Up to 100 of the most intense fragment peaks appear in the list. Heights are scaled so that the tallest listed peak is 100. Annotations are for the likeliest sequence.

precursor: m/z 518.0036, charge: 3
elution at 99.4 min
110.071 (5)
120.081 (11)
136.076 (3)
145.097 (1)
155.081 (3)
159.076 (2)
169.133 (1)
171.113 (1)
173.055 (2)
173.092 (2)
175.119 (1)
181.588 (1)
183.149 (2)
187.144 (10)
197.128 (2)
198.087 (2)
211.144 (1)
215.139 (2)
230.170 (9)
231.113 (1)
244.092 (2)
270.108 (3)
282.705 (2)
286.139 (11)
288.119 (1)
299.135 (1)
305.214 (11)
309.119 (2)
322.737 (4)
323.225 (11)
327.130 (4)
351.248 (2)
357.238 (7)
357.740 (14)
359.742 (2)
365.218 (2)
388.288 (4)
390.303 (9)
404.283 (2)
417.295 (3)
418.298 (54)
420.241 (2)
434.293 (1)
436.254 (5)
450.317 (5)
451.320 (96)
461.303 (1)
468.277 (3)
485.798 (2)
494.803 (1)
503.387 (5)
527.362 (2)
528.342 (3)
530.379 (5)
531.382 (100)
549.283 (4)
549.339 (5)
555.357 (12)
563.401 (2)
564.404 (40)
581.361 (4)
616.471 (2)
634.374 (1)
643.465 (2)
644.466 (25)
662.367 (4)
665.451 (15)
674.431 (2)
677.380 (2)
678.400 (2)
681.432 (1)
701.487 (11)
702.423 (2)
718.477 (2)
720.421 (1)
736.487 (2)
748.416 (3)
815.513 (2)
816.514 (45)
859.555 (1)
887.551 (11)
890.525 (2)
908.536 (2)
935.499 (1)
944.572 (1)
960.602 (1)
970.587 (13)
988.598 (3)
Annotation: y1 451.320 | y2 564.404 | y2^2+ 282.705 | y3 665.451 | y4 736.487 | y6 908.536 | b1 418.298 | b2 531.382 | b3 644.466 | b4 701.487 | b5 816.514 | b6 887.551 | b7 988.598 | y1-NH3 434.293 | y4-H2O 718.477 | y4-H2O^2+ 359.742 | y6-H2O 890.525 | b7-H2O 970.587 | a1 390.303 | a2 503.387 | a3 616.471 | a6 859.555 | a7 960.602 | int(AT-CO) 145.097 | int(AT-H2O) 155.081 | int(IG) 171.113 | int(GD) 173.055 | int(AT) 173.092 | int(TL-CO) 187.144 | int(TL-H2O) 197.128 | int(TL) 215.139 | int(GDA) 244.092 | int(DAT-H2O) 270.108 | int(IGD) 286.139 | int(DAT) 288.119 | cleaved tag 305.214
Peptide candidates: {"[+304.2071]-LIIGDATLK[+304.2071]": "99%"}
Explained intensity: 74%; Cleavages seen: 8 of 8; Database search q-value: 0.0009; Protein's organism: Mus musculus; Precursor neutral mass: 1550.989 Da

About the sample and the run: Organism: Mus musculus. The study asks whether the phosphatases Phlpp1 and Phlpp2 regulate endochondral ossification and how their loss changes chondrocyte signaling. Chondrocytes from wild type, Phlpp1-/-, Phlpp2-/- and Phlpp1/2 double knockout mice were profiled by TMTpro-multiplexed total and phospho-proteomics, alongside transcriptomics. Sample details: material: chondrocytes; extract: total protein (unenriched); fraction: 06. enzyme=trypsin. Tandem mass spectra were obtained on Orbitrap Fusion Lumos.